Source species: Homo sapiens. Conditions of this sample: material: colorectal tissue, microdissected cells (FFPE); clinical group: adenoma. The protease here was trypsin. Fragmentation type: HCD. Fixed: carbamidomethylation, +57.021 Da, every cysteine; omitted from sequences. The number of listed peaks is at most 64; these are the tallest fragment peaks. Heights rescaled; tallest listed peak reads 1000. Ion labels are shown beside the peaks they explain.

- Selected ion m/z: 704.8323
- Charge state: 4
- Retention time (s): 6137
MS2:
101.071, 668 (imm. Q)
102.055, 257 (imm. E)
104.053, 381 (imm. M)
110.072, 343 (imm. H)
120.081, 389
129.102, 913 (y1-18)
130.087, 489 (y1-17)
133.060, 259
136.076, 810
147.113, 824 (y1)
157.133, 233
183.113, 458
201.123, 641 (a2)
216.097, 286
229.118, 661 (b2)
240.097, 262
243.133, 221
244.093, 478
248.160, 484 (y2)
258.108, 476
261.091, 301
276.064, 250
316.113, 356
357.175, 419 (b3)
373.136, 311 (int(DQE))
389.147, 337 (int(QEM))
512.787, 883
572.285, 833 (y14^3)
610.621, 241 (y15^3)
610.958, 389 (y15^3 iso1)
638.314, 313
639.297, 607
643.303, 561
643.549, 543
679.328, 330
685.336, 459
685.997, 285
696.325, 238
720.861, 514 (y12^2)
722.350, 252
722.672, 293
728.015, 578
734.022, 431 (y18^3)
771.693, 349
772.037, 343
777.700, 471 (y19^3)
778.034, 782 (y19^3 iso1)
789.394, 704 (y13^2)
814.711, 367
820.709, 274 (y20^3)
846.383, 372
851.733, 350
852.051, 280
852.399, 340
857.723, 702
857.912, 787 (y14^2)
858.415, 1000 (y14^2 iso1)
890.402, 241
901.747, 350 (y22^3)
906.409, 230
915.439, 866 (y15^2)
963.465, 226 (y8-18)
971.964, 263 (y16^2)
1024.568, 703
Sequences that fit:
#1 LDQEMEQLN(deam)HHTTTRTQMEMLTK (probable)
Modifications: deamidation on N9
Molecular formula: C115H190N34O42S3
Calculated mass: 2815.2939 Da
Mass error: +2.2 ppm
Cleavages seen: 12 of 22
Source protein: DNA repair protein RAD50 (RAD50, Q92878)
Species: Homo sapiens
Measured neutral mass: 2815.300 Da
Order not shown by the fragments: E6-Q7, T12-L21